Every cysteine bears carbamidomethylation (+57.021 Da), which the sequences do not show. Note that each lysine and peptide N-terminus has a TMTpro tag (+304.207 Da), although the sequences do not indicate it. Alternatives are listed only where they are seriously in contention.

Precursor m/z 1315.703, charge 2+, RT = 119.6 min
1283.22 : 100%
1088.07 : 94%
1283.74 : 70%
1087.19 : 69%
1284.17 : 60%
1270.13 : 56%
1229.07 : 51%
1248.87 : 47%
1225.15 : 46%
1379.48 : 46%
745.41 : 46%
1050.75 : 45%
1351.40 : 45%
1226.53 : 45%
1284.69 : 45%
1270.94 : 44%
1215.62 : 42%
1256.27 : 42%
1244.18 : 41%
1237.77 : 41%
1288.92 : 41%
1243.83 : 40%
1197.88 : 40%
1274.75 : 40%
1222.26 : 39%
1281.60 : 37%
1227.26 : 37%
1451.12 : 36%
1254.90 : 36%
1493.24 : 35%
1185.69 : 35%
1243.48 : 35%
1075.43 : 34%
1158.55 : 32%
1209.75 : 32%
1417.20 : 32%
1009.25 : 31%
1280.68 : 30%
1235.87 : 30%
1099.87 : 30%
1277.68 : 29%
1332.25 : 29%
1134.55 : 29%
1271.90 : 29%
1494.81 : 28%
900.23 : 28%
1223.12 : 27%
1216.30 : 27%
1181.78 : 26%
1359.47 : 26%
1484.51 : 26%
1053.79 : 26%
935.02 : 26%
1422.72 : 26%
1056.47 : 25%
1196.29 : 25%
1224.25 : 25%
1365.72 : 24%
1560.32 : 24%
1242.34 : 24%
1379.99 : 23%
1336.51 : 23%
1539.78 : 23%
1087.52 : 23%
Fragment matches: -
Possible identities: no confident match
Observed mass: 2629.391 Da

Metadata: The sample originates from Macaca mulatta. Recorded for this sample: run type: fraction series; material: seminal fluid; mixed conditions: pre-THC, moderate THC, heavy THC and post-discontinuation samples plus pooled reference. Proteins were cut into peptides with trypsin. Data acquired on Orbitrap Fusion. Fragment tolerance: 0.5 m/z.